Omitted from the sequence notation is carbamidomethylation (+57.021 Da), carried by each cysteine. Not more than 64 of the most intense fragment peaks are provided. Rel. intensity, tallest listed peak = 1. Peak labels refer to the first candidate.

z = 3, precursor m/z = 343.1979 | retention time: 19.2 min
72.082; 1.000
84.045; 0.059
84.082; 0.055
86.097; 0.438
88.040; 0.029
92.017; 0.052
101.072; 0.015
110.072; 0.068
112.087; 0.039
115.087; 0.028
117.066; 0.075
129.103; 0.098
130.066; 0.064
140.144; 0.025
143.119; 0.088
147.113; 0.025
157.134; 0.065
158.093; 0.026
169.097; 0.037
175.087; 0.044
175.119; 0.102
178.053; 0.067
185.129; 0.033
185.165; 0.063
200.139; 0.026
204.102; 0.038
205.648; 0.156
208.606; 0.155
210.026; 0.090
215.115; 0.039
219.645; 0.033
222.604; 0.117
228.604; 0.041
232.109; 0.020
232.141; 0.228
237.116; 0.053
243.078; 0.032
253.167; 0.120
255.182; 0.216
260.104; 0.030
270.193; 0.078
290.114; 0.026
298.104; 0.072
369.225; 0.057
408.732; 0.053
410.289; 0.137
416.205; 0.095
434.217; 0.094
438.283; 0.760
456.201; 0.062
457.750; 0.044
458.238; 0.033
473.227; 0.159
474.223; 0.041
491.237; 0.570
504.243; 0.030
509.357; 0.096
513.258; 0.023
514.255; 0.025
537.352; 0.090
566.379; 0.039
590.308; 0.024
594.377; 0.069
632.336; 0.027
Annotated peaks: {"175.119": "y1", "232.141": "y2", "434.217": "y3", "491.237": "y4", "590.308": "y5", "457.750": "y8^2+", "270.193": "b2", "438.283": "b4", "219.645": "b4^2+", "537.352": "b5", "594.377": "b6", "158.093": "y1-NH3", "215.115": "y2-NH3", "416.205": "y3-H2O", "473.227": "y4-H2O", "253.167": "b2-NH3", "410.289": "a4", "509.357": "a5", "566.379": "a6", "169.097": "int PA", "232.109": "int GW[+15.9949]-CO", "260.104": "int GW[+15.9949]", "72.082": "imm V", "86.097": "imm L/I", "112.087": "imm R-NH3"}
Best match: IRPAVGW[+15.9949]GR
Estimated probability: 90%
Calculated monoisotopic mass: 1026.5723 Da | Mass error: -0.4 ppm | Backbone bonds with an ion: 7 of 8 | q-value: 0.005 | Stretches of unproven order: P3-A4

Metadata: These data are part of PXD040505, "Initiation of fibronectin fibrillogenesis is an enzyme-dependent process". organism=Homo sapiens. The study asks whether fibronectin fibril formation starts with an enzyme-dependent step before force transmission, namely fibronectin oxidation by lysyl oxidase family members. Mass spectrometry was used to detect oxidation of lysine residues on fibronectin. Peptides were generated by digestion with trypsin. The fragmentation method was HCD.